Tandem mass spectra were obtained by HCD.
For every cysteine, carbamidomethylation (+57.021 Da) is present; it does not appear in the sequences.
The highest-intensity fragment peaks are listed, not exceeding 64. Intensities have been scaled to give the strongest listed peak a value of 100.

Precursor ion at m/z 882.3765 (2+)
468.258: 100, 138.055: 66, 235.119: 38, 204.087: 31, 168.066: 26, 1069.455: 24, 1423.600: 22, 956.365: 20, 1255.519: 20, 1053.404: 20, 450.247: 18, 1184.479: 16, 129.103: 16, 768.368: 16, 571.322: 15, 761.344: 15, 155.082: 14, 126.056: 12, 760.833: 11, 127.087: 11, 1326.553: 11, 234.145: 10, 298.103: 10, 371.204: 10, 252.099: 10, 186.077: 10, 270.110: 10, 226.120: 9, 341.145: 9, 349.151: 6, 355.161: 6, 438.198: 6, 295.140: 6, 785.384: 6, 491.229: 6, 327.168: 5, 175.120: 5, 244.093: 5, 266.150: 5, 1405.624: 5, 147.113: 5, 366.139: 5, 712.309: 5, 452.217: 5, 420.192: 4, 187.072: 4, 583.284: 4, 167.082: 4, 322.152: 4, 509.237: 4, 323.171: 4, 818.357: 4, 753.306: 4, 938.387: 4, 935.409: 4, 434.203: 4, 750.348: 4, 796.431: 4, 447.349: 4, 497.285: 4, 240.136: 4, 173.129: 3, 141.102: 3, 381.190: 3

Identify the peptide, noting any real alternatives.
- ADGPPAADGEDGQDPHSK | 99%

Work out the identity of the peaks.
internal-GP-28 (127.087) | y_1-18 (129.103) | y_1 (147.113) | internal-GP (155.082) | b_2 (187.072) | y_2 (234.145) | internal-PH (235.119) | internal-PAA (240.136) | b_3 (244.093) | internal-PPA (266.150) | internal-DGP (270.110) | internal-PHS (322.152) | internal-GPPA (323.171) | b_4 (341.145) | internal-PAAD (355.161) | y_3 (371.204) | b_5-18 (420.192) | b_5 (438.198) | y_4-18 (450.247) | internal-PPAAD (452.217) | y_4 (468.258) | b_6-18 (491.229) | b_6 (509.237) | y_5 (583.284) | y_14^2+ (712.309) | y_7-18 (750.348) | y_15^2+ (760.833) | y_7 (768.368) | b_12 (1053.404) | y_10 (1069.455) | y_11 (1184.479) | y_12 (1255.519) | y_13 (1326.553) | y_14 (1423.600)

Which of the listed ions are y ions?
y1, y2, y3, y4, y5, y7, y10, y11, y12, y13, y14 and y15.

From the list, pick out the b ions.
b2, b3, b4, b5, b6 and b12.

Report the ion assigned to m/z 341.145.
mz=341.145; ion=b_4; description=the first 4 residues (ADGP), charge 1+